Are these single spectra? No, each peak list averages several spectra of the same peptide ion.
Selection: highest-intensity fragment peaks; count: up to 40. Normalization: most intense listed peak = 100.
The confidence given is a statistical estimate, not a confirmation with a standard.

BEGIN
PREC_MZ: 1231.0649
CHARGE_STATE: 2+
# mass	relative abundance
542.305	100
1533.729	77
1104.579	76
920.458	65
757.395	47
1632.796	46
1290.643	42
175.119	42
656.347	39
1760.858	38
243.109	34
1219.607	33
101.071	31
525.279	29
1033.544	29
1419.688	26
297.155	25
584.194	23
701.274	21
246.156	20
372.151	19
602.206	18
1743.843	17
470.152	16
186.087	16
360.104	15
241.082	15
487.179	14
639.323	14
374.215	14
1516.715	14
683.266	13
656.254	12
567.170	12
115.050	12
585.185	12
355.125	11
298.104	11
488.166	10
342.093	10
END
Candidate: GGQEDDVQVNEADALYTNPAQAR
Reliability: 99%
Close rivals: none close
Modifications: none
Elemental formula: C101H157N31O41
Cleavages seen: 20 of 22
From protein: D-tagatose-1,6-bisphosphate aldolase subunit GatY (gatY, P0C8J6)
Residues whose order the peaks leave open: P19-A20
Interpreted peaks:
- y1, 175.119
- y2, 246.156
- y3, 374.215
- y5, 542.305
- y6, 656.347
- y7, 757.395
- y8, 920.458
- y9, 1033.544
- y10, 1104.579
- y11, 1219.607
- y12, 1290.643
- y13, 1419.688
- y14, 1533.729
- y15, 1632.796
- y16, 1760.858
- b2, 115.050
- b3, 243.109
- b4, 372.151
- b5, 487.179
- b6, 602.206
- b7, 701.274
- y5-17, 525.279
- y6-17, 639.323
- y14-17, 1516.715
- y16-17, 1743.843
- b4-17, 355.125
- b5-17, 470.152
- b6-18, 584.194
- b6-17, 585.185
- b7-18, 683.266
- internal GQ, 186.087
- internal PAQ, 297.155
- internal EDD-18, 342.093
- internal EDD, 360.104
- internal QEDD, 488.166
- immonium Q, 101.071

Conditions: The sample material stems from Escherichia coli. The technique used to fragment the peptides was HCD.